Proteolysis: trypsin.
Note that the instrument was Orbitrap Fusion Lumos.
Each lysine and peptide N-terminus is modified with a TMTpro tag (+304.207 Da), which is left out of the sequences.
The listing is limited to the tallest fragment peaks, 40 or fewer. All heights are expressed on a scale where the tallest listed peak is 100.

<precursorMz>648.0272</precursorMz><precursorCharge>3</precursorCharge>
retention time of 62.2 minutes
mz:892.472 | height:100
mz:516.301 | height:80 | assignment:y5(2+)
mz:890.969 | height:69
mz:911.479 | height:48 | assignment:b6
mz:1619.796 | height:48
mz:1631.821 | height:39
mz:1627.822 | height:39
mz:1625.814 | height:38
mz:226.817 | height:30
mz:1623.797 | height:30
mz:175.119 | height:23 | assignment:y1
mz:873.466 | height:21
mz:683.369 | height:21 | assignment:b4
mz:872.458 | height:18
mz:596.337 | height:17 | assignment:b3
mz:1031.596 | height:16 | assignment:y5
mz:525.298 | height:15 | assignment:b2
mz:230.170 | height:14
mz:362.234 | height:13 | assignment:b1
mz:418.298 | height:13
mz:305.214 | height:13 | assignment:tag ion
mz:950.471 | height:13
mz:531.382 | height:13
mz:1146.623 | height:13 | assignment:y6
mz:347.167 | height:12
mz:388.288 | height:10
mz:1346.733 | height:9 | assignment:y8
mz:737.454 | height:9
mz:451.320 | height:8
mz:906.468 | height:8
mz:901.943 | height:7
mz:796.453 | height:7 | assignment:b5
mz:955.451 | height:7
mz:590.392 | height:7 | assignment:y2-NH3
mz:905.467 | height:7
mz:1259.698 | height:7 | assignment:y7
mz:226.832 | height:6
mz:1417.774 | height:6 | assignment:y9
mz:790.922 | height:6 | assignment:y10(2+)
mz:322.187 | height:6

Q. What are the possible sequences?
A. GYASLDYNFKR (99%)

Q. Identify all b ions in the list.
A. b1, b2, b3, b4, b5 and b6.

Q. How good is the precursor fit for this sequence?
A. The calculated m/z is 648.0275, so the error is -0.4 ppm.

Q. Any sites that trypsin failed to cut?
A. 1: after K10.